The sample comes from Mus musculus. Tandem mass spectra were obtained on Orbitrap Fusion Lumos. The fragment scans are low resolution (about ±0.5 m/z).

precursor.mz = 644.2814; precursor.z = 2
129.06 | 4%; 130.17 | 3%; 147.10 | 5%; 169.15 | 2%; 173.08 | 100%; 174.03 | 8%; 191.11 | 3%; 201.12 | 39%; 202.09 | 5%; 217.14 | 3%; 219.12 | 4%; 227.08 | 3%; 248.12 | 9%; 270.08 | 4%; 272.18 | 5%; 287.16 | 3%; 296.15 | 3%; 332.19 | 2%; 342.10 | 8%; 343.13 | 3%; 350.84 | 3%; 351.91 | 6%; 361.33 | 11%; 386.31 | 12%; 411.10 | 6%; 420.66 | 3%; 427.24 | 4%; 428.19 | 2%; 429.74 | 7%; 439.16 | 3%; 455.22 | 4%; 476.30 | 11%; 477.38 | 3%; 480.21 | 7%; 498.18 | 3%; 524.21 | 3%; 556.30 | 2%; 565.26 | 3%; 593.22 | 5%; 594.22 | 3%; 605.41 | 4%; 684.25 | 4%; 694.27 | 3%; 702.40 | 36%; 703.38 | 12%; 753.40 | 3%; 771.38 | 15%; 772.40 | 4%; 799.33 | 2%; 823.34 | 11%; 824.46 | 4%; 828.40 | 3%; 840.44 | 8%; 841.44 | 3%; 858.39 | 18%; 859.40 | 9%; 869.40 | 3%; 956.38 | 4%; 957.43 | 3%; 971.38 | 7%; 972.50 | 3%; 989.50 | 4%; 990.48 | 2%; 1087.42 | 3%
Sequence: SLMSS(+79.97)PEDLTK [98%]
Modifications: phosphorylation on S5
Elemental formula: C50H87N12O23PS
Theoretical neutral mass: 1286.5465 Da
Precursor error: +1.3 ppm
Matched intensity: 66%
Cleavages seen: 9 of 10
Species: Mus musculus
Observed mass: 1286.548 Da
Residues the ladder does not order: S1-L2
Peak identities:
129.06 | 4% <y1-H2O>; 130.17 | 3% <?>; 147.10 | 5% <y1>; 169.15 | 2% <?>; 173.08 | 100% <a2>; 174.03 | 8% <?>; 191.11 | 3% <?>; 201.12 | 39% <b2>; 202.09 | 5% <?>; 217.14 | 3% <?>; 219.12 | 4% <?>; 227.08 | 3% <?>; 248.12 | 9% <y2>; 270.08 | 4% <?>; 272.18 | 5% <?>; 287.16 | 3% <?>; 296.15 | 3% <?>; 332.19 | 2% <b3>; 342.10 | 8% <?>; 343.13 | 3% <?>; 350.84 | 3% <?>; 351.91 | 6% <?>; 361.33 | 11% <y3>; 386.31 | 12% <y7-H3PO4^2+>; 411.10 | 6% <?>; 420.66 | 3% <?>; 427.24 | 4% <?>; 428.19 | 2% <?>; 429.74 | 7% <y8-H3PO4^2+>; 439.16 | 3% <?>; 455.22 | 4% <?>; 476.30 | 11% <y4>; 477.38 | 3% <y4 13C>; 480.21 | 7% <?>; 498.18 | 3% <?>; 524.21 | 3% <?>; 556.30 | 2% <?>; 565.26 | 3% <?>; 593.22 | 5% <?>; 594.22 | 3% <?>; 605.41 | 4% <y5>; 684.25 | 4% <?>; 694.27 | 3% <?>; 702.40 | 36% <y6>; 703.38 | 12% <y6 13C>; 753.40 | 3% <?>; 771.38 | 15% <y7-H3PO4>; 772.40 | 4% <y7-H3PO4 13C>; 799.33 | 2% <?>; 823.34 | 11% <?>; 824.46 | 4% <?>; 828.40 | 3% <?>; 840.44 | 8% <?>; 841.44 | 3% <?>; 858.39 | 18% <y8-H3PO4>; 859.40 | 9% <y8-H3PO4 13C>; 869.40 | 3% <y7>; 956.38 | 4% <y8>; 957.43 | 3% <y8 13C>; 971.38 | 7% <?>; 972.50 | 3% <?>; 989.50 | 4% <y9-H3PO4>; 990.48 | 2% <y9-H3PO4 13C>; 1087.42 | 3% <y9>